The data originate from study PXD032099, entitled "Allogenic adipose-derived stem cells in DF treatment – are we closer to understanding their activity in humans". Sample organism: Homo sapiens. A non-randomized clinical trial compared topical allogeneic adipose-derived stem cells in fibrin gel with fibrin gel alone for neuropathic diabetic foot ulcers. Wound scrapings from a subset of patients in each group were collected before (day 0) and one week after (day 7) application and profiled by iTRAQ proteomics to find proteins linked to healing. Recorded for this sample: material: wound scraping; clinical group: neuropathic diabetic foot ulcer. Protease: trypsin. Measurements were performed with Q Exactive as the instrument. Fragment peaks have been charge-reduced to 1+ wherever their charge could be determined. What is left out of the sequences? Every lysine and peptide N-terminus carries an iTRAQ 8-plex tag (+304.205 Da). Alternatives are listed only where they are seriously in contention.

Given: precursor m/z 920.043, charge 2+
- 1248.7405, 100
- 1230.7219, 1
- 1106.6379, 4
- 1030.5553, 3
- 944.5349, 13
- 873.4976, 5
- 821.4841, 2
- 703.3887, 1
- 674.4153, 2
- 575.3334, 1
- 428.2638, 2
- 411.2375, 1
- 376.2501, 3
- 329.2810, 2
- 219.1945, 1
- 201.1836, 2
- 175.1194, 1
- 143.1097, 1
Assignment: TRSSRAGLQFPVGR picked at isotope +3 0.90
Molecular formula: C72[13C]7H134N27[15N]O22 | Theoretical neutral mass: 1835.0433 Da | Intensity explained: 16% | Stretches of unproven order: T1-R5, G7-L8, P11-G13
Fragment ions:
175.1194	y1
411.2375	y4-NH3
428.2638	y4
575.3334	y5
703.3887	y6
873.4976	y8
944.5349	y9